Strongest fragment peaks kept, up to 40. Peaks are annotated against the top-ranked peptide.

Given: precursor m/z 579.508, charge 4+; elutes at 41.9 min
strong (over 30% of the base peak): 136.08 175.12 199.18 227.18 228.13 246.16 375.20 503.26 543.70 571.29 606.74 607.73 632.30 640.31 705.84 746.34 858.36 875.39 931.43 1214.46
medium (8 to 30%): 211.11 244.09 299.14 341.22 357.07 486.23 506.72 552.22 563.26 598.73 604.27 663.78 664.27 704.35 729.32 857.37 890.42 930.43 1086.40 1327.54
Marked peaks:
m/z 175.12: y1 +R
m/z 246.16: y2 +A
m/z 375.20: y3 +E
m/z 503.26: y4 +Q
m/z 632.30: y5 +E
m/z 746.34: y6 +N
m/z 875.39: y7 +E
m/z 228.13: b2 +VQ
m/z 341.22: b3 +L
m/z 1086.40: b9
m/z 1214.46: b10 +Q
m/z 1327.54: b11 +L
m/z 486.23: y4-17
m/z 729.32: y6-17
m/z 857.37: y7-18
m/z 858.36: y7-17
m/z 211.11: b2-17
m/z 199.18: int. LL-28
m/z 227.18: int. LL
m/z 244.09: int. DQ
Likeliest peptide: VQLTQM(+15.99)DDDQLLENEQEAR plus an aluminium ion in place of three protons (+23.958 Da), site not determined (confidence 0.90)
Protein: Condensin complex subunit 1 (dpy-28, Q9U2M1)
Position in protein: 653-671
Protein's organism: Caenorhabditis elegans

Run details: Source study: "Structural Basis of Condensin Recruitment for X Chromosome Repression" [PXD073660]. The sample comes from Caenorhabditis elegans. Conditions of this sample: treatment: BS3 cross-linking; dose: 0.5 mM BS3; extract: in-gel trypsin digest of cross-linked bands. The digesting enzyme was trypsin. Mass spectrometer: Orbitrap Ascend.